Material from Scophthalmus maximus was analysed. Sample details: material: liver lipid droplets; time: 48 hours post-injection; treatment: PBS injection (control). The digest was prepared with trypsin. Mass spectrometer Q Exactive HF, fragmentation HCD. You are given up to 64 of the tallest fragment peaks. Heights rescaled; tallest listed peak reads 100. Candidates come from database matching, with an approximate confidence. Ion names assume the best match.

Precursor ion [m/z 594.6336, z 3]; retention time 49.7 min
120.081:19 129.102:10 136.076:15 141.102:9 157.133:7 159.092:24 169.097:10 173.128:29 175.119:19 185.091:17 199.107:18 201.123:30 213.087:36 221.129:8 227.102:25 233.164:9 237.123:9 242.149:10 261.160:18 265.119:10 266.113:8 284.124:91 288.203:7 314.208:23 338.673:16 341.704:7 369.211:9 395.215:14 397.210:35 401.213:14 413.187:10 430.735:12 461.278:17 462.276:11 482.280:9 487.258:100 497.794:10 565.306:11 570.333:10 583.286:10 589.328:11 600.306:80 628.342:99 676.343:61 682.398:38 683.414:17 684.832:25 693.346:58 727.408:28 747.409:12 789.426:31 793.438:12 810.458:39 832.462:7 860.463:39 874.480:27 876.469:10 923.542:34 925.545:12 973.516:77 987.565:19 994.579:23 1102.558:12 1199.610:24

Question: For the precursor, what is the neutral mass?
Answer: A neutral mass of 1780.879 Da follows from (m/z − 1.00728) × 3.

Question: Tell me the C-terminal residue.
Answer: That is arginine (R).

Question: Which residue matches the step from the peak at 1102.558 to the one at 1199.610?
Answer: The observed gap, 97.052, agrees with the residue mass of proline (P), 97.053.

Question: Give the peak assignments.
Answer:
imm(F): 120.08
int. PA-CO: 141.10
imm(W): 159.09
int. PA: 169.10
y1: 175.12
a2: 185.09
int. PE-CO: 199.11
b2: 213.09
int. PE: 227.10
b3-H2O: 266.11
b3: 284.12
a4: 369.21
b4: 397.21
y3: 401.21
y8^2: 487.26
b5: 583.29
y10^2: 600.31
y11-NH3^2: 684.83
y11^2: 693.35
y6: 747.41
y8: 973.52
y9: 1102.56
y10: 1199.61

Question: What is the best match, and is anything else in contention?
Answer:
* DPALWPEPEAFKPER (confidence 0.99)
Probable second peptide in the scan: SILFVPTSAPR, charge 2, m/z 594.34; its peaks: b2 201.12, b3 314.21, b4 461.28, y6 628.34, y7 727.41, y8 874.48, y9 987.57